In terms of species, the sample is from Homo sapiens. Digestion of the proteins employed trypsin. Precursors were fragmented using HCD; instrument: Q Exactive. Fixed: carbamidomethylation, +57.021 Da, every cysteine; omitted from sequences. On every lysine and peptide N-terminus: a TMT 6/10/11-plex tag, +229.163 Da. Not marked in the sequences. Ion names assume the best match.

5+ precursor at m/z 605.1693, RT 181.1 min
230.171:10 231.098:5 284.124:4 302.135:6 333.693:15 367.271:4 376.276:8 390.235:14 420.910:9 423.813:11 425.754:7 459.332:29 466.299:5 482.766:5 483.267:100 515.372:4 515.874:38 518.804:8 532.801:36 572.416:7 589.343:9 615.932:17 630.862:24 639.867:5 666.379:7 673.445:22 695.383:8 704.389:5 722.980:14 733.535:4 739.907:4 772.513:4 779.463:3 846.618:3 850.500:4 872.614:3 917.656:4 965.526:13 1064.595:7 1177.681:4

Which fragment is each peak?
376.276: y1 +K, 733.535: y2 +K, 367.271: y2^2, 846.618: y3 +I, 423.813: y3^2, 917.656: y4 +A, 459.332: y4^2, 515.874: y5^2 +L, 572.416: y6^2 +I, 615.932: y7^2 +S, 673.445: y8^2 +D, 722.980: y9^2 +V, 772.513: y10^2 +V, 466.299: b2 +VH, 666.379: b4 +AE, 333.693: b4^2, 779.463: b5 +L, 390.235: b5^2, 850.500: b6 +A, 425.754: b6^2, 965.526: b7 +D, 483.267: b7^2, 1064.595: b8 +V, 532.801: b8^2, 1177.681: b9 +L, 589.343: b9^2, 639.867: b10^2 +T, 704.389: b11^2 +E, 739.907: b12^2 +A, 630.862: b10-18^2, 695.383: b11-18^2, 231.098: int TE, 284.124: int TEA-18, 302.135: int TEA, 230.171: intact tag

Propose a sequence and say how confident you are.
VHAELADVLTEAVVDSILAIKK
How sure: 0.99

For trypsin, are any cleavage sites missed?
The number of missed sites is 1: after K21.

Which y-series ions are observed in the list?
y1, y2, y3, y4, y5, y6, y7, y8, y9 and y10.